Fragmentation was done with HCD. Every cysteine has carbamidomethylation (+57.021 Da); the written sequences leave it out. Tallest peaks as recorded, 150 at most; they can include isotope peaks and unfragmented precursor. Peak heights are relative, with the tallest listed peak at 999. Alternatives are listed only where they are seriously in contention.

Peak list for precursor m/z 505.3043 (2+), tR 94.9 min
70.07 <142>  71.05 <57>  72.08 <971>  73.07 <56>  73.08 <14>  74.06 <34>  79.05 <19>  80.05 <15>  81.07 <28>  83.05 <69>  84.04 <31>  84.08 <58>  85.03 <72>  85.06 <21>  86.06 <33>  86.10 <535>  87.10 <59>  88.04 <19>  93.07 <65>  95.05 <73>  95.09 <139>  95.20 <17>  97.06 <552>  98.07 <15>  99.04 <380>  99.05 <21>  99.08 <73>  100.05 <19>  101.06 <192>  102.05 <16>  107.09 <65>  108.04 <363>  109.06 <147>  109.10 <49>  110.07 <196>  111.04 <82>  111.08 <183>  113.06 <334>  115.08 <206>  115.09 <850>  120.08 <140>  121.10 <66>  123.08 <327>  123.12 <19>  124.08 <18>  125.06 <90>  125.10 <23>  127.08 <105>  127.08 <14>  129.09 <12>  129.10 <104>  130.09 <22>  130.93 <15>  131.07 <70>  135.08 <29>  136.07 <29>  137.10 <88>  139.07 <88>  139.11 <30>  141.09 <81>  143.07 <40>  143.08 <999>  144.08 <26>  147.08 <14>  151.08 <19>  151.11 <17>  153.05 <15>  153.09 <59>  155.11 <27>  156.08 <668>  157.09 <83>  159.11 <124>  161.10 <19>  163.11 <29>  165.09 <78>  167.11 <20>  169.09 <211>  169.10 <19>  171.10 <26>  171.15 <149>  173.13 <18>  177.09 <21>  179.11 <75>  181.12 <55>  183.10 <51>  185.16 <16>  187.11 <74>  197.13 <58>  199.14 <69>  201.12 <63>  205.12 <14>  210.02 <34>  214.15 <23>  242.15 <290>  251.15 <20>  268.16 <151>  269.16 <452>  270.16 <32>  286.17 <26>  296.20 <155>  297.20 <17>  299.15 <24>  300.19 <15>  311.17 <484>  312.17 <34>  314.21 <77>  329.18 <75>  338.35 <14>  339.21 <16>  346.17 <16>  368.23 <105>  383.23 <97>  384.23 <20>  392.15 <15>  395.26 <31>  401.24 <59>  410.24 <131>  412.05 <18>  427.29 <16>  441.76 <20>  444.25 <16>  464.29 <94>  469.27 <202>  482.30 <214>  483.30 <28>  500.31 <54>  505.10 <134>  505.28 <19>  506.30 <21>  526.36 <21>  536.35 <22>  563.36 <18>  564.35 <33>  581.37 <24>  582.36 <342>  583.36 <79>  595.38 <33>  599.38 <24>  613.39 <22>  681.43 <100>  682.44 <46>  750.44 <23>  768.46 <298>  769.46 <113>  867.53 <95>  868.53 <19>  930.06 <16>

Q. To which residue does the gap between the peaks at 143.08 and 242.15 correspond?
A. The match is valine (V): gap 99.07, residue mass 99.07.

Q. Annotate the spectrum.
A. 72.08 (imm. V); 73.08 (imm. V iso1); 74.06 (imm. T); 86.10 (imm. L/I); 87.10 (imm. L/I iso1); 110.07 (imm. H); 115.09 (a1); 143.08 (b1); 144.08 (b1 iso1); 156.08 (y1); 159.11 (VS-CO internal); 169.10 (VS-H2O internal); 173.13 (TV-CO internal); 187.11 (VS internal); 201.12 (TV internal); 214.15 (a2); 242.15 (b2); 251.15 (y2-H2O); 268.16 (VSV-H2O internal); 269.16 (y2); 270.16 (y2 iso1); 286.17 (VSV internal); 296.20 (VLT-H2O internal); 300.19 (SVL internal); 311.17 (b3-H2O); 312.17 (b3-H2O iso1); 314.21 (VLT internal); 329.18 (b3); 368.23 (y3); 401.24 (SVLT internal); 410.24 (b4-H2O); 427.29 (LTVL internal); 469.27 (y4); 564.35 (y5-H2O); 582.36 (y5); 583.36 (y5 iso1); 681.43 (y6); 768.46 (y7); 769.46 (y7 iso1); 867.53 (y8); 868.53 (y8 iso1)

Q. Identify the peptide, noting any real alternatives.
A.
#1 (carb)-VVSVLTVLH (99%)

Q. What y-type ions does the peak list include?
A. y1, y2, y3, y4, y5, y6, y7 and y8.

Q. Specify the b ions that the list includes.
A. b1, b2 and b3.

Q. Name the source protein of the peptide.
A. Immunoglobulin gamma-1 heavy chain (P0DOX5), residues 304 to 312; it is shared, with other genes numbering 3.

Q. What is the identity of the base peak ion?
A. Peak m/z 143.08 -> b1: the first residue (V), charge 1+.